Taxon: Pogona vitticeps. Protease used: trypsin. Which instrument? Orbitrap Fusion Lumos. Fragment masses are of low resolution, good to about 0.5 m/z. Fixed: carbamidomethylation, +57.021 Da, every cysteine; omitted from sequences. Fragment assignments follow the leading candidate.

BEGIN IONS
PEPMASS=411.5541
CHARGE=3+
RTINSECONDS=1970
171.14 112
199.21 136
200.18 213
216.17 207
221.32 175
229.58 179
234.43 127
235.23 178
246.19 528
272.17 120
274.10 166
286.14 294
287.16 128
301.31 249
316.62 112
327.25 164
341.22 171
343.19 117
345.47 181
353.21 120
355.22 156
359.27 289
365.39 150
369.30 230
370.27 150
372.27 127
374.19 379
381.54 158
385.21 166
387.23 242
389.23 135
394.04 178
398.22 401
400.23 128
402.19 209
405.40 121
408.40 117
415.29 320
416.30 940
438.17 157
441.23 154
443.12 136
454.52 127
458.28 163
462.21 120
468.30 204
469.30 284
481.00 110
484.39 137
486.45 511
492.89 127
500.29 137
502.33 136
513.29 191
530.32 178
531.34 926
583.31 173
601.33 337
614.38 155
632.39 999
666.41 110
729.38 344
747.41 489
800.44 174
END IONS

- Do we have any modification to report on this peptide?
  No reportable modification.

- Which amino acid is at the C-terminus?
  Lysine, written K.

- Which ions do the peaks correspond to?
  y2+ +VK (246.19); y3+ +L (359.27); y4+ +G (416.30); y5+ +D (531.34); y6+ +T (632.39); y6++ (316.62); y7+ +D (747.41); y7++ (374.19); b2+ +AK (200.18); b4+ +TN (415.29); b6+ +AD (601.33); y5-H2O+ (513.29); b5-H2O+ (468.30); b5-NH3+ (469.30); b6-H2O+ (583.31); b3+ or b6++ (301.31); b4-NH3+ or y4-H2O+ (398.22)

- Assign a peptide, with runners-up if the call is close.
  AKTNADTDGLVK
Certainty: firm, 99%